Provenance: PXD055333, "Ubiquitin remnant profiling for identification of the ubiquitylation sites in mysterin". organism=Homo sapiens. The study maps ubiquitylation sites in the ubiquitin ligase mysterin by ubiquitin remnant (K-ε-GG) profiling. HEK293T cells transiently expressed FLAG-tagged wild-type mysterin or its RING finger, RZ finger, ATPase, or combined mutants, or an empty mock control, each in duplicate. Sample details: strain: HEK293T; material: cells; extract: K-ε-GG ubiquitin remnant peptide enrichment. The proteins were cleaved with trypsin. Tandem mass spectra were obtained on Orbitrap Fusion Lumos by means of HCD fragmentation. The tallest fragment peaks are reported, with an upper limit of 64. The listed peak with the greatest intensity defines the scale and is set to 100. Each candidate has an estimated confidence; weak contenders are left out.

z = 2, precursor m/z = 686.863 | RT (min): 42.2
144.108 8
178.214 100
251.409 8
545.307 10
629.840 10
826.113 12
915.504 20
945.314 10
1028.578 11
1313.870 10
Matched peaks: 545.307 [y4], 915.504 [y6 +K[GG]Q], 1028.578 [y7 +I], 629.840 [y9²⁺ +ET]
Rank 1: GGETIK[GG]QLQER
Chance of being right: 90%
Elemental formula: C56H97N19O21
Calculated mass: 1371.7106 Da
Bonds covered: 4 of 10
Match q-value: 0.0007
Residues whose order the peaks leave open: E3-T4, K6-Q7, L8-R11